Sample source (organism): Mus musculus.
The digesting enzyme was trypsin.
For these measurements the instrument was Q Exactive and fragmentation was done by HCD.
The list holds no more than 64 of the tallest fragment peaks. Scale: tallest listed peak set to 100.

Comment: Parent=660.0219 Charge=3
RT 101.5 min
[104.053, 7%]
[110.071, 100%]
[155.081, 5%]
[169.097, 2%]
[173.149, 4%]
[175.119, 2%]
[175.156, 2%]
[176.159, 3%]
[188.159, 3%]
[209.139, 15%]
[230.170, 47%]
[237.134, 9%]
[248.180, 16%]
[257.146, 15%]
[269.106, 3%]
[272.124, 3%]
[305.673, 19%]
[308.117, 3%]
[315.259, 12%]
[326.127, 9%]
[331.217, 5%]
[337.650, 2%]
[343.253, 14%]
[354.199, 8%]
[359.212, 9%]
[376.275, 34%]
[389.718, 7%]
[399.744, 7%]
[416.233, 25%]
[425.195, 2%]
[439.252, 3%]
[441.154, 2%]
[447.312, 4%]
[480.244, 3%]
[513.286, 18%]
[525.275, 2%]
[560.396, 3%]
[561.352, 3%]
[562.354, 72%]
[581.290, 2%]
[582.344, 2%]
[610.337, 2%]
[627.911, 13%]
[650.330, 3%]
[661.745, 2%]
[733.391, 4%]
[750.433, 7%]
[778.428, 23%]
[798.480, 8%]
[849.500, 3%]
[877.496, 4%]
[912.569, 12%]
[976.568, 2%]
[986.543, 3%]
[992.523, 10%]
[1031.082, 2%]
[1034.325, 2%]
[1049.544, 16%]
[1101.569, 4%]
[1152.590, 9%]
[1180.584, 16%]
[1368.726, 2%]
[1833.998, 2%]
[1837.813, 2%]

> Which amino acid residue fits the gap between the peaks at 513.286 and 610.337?
The gap comes to 97.051. The residue that fits is proline (P), residue mass 97.053.

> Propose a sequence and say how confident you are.
[TMT6plex]-EGPPPAVDGMHVWK[TMT6plex]
ID confidence: high, 99%

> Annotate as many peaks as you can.
m/z 110.071: immonium H
m/z 562.354: y2
m/z 230.170: cleaved tag
m/z 376.275: y1
m/z 416.233: b2
m/z 778.428: b6
m/z 513.286: b3
m/z 1049.544: b9
m/z 1180.584: b10
m/z 209.139: internal-HV-28
m/z 992.523: b8
m/z 237.134: internal-HV
m/z 359.212: b1
m/z 326.127: internal-GMH
m/z 1152.590: a10
m/z 798.480: y4
m/z 104.053: immonium M
m/z 750.433: a6
m/z 399.744: y4^2
m/z 331.217: y3^2
m/z 155.081: internal-GP
m/z 877.496: b7
m/z 1101.569: y7
m/z 733.391: y11^2
m/z 272.124: internal-VDG
m/z 986.543: y6
m/z 480.244: internal-PPAVD
m/z 269.106: internal-MH
m/z 849.500: a7
m/z 441.154: internal-DGMH
m/z 169.097: internal-PA
m/z 610.337: b4
m/z 425.195: internal-GMHV
m/z 582.344: a4
m/z 1368.726: y10

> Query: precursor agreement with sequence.
Calc. m/z 660.0255, error -5.5 ppm.

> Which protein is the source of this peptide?
Prenylcysteine oxidase 1 (Pcyox1, Q9CQF9), residues 393 to 406.